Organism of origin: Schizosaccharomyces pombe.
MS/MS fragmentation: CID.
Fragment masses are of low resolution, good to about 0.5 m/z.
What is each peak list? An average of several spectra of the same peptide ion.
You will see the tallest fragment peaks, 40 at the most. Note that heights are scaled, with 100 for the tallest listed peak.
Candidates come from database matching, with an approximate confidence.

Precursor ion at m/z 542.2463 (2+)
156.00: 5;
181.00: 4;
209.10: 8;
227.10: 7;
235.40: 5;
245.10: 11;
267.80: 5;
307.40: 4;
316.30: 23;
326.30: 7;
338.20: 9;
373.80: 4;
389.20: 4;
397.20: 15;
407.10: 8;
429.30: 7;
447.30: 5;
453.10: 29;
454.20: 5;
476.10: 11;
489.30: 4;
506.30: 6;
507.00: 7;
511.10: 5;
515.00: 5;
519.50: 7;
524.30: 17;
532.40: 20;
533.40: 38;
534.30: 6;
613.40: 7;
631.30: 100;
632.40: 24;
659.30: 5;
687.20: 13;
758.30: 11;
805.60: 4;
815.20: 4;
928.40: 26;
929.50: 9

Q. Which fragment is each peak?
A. 156.00: y1 | 181.00: a2 | 209.10: b2 | 267.80: y5++ | 316.30: y6++ | 326.30: y3 | 338.20: b3 | 373.80: y7++ | 397.20: y4 | 453.10: b4 | 454.20: b4 iso1 | 533.40: precursor-H2O++ | 613.40: y6-H2O | 631.30: y6 | 632.40: y6 iso1 | 659.30: a6 | 687.20: b6 | 758.30: b7 | 815.20: b8 | 928.40: b9 | 929.50: b9 iso1

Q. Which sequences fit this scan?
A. Q(-17.03)PEDPHAGLH [confident, 99%]

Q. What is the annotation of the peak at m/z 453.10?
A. m/z 453.10 represents b4, namely the first 4 residues (QPED), charge 1+.

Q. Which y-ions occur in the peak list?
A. y1, y3, y4, y5, y6 and y7.

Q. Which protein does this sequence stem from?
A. T-complex protein 1 subunit alpha (cct1, O94501), residues 547 to 556.

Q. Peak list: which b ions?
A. b2, b3, b4, b6, b7, b8 and b9.